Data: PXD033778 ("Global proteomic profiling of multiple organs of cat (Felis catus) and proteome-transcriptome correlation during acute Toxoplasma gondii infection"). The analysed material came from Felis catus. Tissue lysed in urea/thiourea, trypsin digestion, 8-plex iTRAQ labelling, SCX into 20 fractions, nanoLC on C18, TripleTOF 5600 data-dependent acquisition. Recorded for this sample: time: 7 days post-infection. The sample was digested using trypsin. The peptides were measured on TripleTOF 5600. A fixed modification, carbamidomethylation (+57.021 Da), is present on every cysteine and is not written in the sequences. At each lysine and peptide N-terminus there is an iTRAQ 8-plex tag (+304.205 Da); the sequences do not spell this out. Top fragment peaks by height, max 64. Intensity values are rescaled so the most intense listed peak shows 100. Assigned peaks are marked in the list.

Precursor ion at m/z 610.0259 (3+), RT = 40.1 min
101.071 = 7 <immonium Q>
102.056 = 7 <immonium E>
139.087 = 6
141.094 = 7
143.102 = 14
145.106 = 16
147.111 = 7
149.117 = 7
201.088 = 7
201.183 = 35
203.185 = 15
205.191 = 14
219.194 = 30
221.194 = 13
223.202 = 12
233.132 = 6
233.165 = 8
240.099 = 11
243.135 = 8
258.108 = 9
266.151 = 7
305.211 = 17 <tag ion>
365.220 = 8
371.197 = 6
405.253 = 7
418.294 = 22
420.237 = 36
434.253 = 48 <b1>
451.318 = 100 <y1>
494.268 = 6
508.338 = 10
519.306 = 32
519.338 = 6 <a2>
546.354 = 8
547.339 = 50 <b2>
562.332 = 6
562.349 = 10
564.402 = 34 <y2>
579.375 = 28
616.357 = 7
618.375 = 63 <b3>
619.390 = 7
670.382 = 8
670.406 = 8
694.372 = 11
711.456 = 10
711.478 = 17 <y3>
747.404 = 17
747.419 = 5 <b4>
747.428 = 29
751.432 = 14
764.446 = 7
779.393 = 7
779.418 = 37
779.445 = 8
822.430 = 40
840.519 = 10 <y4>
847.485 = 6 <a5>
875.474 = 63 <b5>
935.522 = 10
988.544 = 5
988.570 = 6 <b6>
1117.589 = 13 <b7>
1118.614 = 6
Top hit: ELAEQLEFIK
Probability correct: 99%
Elemental formula: C70[13C]14H138N18[15N]2O24
Monoisotopic mass: 1827.0603 Da
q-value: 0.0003
From protein: Laminin subunit beta 1 (LAMB1, A0ABI7X5Y1)
Protein positions: 1301-1310
Precursor neutral mass: 1827.056 Da
Order not fixed by the main ion series: none